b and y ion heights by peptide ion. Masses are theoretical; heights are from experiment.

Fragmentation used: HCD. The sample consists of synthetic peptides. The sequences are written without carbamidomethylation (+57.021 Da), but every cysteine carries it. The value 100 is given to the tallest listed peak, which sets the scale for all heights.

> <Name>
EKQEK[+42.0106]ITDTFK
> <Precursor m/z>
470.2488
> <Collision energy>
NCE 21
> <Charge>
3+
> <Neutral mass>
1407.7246
(147.113,2)[y1+] (294.181,2)[y2+] (306.155,13)[y5++] (343.179,5)[b5++] (362.697,6)[y6++] (395.229,7)[y3+]
(399.721,2)[b6++] (447.750,7)[y7++] (450.245,2)[b7++] (510.256,22)[y4+] (576.301,1)[y9++] (611.304,100)[y5+]
(640.348,3)[y10++] (685.352,9)[b5+] (724.388,29)[y6+] (798.436,2)[b6+]

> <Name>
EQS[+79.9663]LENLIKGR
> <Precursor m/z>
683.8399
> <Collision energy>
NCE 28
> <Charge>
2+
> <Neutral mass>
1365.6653
(175.119,12)[y1+] (232.140,83)[y2+] (258.108,16)[b2+] (360.235,93)[y3+] (425.107,8)[b3+] (473.319,59)[y4+]
(555.289,16)[y9++] (586.404,37)[y5+] (700.446,100)[y6+] (829.489,91)[y7+] (942.573,49)[y8+] (1109.571,12)[y9+]

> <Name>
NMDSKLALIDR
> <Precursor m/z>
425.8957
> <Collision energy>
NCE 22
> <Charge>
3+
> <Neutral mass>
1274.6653
(175.119,4)[y1+] (202.119,5)[y3++] (246.091,9)[b2+] (258.661,7)[y4++] (290.146,12)[y2+] (294.179,2)[y5++]
(361.118,1)[b3+] (380.687,1)[b7++] (403.230,37)[y3+] (414.769,5)[y7++] (458.285,25)[y8++] (515.798,100)[y9++]
(516.314,69)[y4+] (576.245,1)[b5+] (581.318,21)[y10++] (587.351,16)[y5+] (689.329,1)[b6+] (700.435,10)[y6+]
(760.366,3)[b7+]